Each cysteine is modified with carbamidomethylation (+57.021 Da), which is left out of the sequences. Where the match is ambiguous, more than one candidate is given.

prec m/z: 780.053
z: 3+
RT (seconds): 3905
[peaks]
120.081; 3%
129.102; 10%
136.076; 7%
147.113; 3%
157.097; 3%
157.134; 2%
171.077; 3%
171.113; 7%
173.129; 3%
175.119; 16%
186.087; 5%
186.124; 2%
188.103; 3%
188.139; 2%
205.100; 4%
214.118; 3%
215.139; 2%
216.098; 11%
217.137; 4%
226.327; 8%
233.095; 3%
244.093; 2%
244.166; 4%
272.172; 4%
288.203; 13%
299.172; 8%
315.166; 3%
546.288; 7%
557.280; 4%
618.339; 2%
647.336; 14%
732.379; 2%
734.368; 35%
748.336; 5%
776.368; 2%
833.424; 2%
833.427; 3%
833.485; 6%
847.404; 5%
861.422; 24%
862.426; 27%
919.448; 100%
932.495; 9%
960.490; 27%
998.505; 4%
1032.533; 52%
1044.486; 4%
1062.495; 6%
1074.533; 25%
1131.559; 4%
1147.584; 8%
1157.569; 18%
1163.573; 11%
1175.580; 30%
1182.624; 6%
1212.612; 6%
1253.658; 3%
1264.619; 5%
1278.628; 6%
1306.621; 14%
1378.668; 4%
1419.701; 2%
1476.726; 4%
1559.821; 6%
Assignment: LGQYRNEVNTMLGQSTEELR (99%)
Modifications: none
Molecular formula: C97H160N30O35S
Calculated monoisotopic mass: 2337.1383 Da
Explained intensity: 82%
Observed mass: 2337.137 Da
Order not shown by the fragments: L1-G2, Y4-R5
What each peak is: 136.076: imm(Y) | 171.113: b2 | 175.119: y1 | 186.087: internal-GQ | 186.124: internal-VN-CO | 188.103: internal-NT-CO | 205.100: internal-TM-CO | 214.118: internal-VN | 216.098: internal-NT | 233.095: internal-TM | 244.093: internal-NE | 288.203: y2 | 299.172: b3 | 315.166: y5-H2O++ | 546.288: y4 | 618.339: b5 | 647.336: y5 | 732.379: b6 | 734.368: y6 | 833.427: a7 | 861.422: b7 | 862.426: y7 | 919.448: y8 | 932.495: a8 | 960.490: b8 | 1032.533: y9 | 1074.533: b9 | 1147.584: a10 | 1157.569: b10-H2O | 1163.573: y10 | 1175.580: b10 | 1264.619: y11 | 1278.628: a11 | 1306.621: b11 | 1378.668: y12 | 1419.701: b12 | 1476.726: b13

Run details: Sample: Rattus norvegicus. Experimental condition: strain: Brown Norway; material: visual cortex; treatment: orchiectomy. enzyme=trypsin. The data come from Orbitrap Exploris 480.